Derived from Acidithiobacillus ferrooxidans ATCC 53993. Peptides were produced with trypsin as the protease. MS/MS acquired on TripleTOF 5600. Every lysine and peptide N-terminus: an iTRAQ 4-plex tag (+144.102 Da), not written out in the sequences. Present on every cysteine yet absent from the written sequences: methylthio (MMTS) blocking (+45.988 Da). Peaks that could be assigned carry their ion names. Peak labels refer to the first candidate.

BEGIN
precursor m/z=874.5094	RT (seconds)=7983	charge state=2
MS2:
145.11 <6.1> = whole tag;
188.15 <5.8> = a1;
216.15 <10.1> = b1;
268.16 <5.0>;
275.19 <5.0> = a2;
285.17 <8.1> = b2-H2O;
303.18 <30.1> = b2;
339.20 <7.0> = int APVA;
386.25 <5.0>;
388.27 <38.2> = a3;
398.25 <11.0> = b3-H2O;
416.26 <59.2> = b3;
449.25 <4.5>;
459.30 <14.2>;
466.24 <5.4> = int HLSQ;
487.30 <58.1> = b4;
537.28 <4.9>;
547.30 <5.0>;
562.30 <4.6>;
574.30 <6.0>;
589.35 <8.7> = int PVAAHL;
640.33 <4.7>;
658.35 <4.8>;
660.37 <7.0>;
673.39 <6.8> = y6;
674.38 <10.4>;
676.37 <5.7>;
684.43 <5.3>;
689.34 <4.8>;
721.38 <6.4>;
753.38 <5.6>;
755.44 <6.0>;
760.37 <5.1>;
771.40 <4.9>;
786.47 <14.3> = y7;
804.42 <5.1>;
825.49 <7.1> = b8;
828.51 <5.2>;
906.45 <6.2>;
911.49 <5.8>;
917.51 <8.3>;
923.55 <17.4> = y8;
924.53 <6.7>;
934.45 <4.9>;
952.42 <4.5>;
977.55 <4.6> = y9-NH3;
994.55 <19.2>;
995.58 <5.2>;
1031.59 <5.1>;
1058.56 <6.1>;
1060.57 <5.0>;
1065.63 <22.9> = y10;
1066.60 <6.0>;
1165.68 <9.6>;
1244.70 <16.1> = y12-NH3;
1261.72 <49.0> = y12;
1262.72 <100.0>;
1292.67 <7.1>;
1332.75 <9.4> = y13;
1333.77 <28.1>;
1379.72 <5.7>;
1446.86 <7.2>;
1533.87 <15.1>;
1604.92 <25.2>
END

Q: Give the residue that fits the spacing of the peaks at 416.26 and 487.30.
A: A gap of 71.04 fits alanine (A), residue mass 71.04.

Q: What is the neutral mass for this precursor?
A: 1747.004 Da, i.e. (m/z − 1.00728) × 2.

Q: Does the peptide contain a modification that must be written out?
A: None.

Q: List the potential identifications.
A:
1. ASLAPVAAHLSQLLGR (high, 99%)

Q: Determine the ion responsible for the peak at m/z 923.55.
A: The annotation at m/z 923.55 is y8, which stands for the last 8 residues (HLSQLLGR), charge 1+.